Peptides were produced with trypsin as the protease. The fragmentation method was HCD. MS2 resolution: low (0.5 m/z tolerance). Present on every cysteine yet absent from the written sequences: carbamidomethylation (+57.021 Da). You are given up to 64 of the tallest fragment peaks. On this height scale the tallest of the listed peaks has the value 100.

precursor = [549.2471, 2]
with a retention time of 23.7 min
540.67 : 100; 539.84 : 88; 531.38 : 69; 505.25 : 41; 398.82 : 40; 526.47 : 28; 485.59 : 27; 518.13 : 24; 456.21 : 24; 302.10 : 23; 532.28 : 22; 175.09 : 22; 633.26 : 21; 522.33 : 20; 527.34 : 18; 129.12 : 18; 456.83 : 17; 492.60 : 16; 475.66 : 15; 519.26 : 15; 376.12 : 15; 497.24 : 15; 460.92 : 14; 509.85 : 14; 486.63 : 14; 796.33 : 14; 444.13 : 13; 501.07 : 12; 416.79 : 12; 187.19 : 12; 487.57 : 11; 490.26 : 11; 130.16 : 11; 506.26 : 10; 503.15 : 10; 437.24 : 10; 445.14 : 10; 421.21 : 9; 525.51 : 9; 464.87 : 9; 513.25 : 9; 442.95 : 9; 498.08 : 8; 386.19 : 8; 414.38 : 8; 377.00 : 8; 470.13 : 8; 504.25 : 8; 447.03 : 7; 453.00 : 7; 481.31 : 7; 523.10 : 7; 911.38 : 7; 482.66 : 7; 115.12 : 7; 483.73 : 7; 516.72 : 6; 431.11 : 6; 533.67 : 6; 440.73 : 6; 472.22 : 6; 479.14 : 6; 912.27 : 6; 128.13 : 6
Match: GEDYKEGGSR
Est. probability: 99%
Theoretical neutral mass: 1096.4785 Da | Mass error: +1.0 ppm | Matched intensity: 32% | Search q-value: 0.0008 | Measured neutral mass: 1096.480 Da | Residues whose order the peaks leave open: G1-E2, G7-S9
Assigned peaks:
mz,ion
175.09,y1
376.12,y4
505.25,y5
633.26,y6
796.33,y7
398.82,y7²⁺
911.38,y8
456.21,y8²⁺
187.19,b2
302.10,b3
437.24,a4
540.67,p-H2O²⁺
506.26,y5 13C